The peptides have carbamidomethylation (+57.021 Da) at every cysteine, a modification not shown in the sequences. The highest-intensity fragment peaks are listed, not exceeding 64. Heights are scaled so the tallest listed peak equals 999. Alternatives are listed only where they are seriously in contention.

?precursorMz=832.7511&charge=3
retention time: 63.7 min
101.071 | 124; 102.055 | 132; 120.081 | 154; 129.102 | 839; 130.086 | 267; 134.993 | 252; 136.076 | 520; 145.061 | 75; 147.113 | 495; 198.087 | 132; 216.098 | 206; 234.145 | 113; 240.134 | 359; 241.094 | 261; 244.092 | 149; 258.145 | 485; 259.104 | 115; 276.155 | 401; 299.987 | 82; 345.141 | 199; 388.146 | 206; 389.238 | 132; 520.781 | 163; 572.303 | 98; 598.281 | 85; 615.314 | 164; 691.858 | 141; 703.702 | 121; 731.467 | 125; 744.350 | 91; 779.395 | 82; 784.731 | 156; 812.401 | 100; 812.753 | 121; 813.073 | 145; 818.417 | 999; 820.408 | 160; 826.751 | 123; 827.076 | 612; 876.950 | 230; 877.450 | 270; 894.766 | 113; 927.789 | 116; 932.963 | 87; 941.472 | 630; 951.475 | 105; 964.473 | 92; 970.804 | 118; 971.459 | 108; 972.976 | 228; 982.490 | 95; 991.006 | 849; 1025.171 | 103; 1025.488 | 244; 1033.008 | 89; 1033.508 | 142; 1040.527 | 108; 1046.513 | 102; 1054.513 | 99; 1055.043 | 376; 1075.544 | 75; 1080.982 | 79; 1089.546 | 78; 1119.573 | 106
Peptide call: [+43.0058]-TNEKVELQELNDRFANYIEK - 99%
Molecular formula: C108H170N30O38 | Monoisotopic mass: 2495.2292 Da | Precursor mass error: +0.9 ppm | Share of listed intensity explained: 68% | Backbone bonds with an ion: 13 of 19 | Protein's organism: Homo sapiens | Neutral mass: 2495.231 Da | Stretches of unproven order: Q8-E9, L10-D12, R13-N16
Interpreted peaks: 147.113 y1 | 276.155 y2 | 389.238 y3 | 520.781 y8^2 | 691.858 y11^2 | 820.408 y13^2 | 876.950 y14^2 | 941.472 y15^2 | 991.006 y16^2 | 1055.043 y17^2 | 703.702 y17^3 | 1119.573 y18^2 | 784.731 y19^3 | 145.061 b1 | 259.104 b2 | 388.146 b3 | 615.314 b5 | 744.350 b6 | 972.976 b16^2 | 1054.513 b17^2 | 129.102 y1-H2O | 130.086 y1-NH3 | 258.145 y2-H2O | 932.963 y15-NH3^2 | 982.490 y16-NH3^2 | 241.094 b2-H2O | 598.281 b5-NH3 | 826.751 prec-H2O^3 | 827.076 prec-NH3^3 | 216.098 internal-NE-CO | 244.092 internal-NE | 101.071 immonium Q | 102.055 immonium E | 120.081 immonium F | 136.076 immonium Y | 877.450 y14^2 isotope

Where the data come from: The origin of the sample is Homo sapiens. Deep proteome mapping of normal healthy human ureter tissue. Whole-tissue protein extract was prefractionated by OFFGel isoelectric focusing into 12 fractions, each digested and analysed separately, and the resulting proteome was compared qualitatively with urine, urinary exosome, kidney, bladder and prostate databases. Conditions of this sample: run type: fraction series; material: ureter tissue; clinical group: healthy; extract: whole tissue protein extract, OFFGel isoelectric focusing prefractionation, tryptic digest; method: Q Exactive, 120 min reversed-phase gradient, DDA; fraction: OFFGel fraction 3. The peptides result from digestion with trypsin. Fragmentation technique: HCD.